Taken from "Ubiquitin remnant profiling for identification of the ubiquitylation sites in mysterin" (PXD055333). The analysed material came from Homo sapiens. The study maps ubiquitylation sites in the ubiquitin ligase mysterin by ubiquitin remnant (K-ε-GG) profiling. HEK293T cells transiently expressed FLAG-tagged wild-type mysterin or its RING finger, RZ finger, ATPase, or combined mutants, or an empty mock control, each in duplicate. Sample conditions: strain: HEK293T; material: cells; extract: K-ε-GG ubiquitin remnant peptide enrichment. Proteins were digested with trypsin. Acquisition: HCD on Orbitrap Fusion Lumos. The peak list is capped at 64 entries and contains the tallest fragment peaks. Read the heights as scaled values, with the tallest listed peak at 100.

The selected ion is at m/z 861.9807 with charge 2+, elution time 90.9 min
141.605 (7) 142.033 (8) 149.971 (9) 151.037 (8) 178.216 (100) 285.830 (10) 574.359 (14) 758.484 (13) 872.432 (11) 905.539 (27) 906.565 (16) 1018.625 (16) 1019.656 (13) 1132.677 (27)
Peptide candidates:
- NFSK(+114.04)NIFAILQSVK - 90%
Modified residues: a diglycine remnant of ubiquitin on K4 | Error: +0.2 ppm | Bond coverage: 5 of 13 | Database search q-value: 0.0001 | Protein match: Parafibromin (CDC73, Q6P1J9) | Location: 244-257 | Protein's organism: Homo sapiens | Observed mass: 1721.947 Da | Order taken from the database: N1-K4, A8-I9, L10-K14
Assignments:
y5 574.359
y7 758.484
y8 905.539
y9 1018.625
y10 1132.677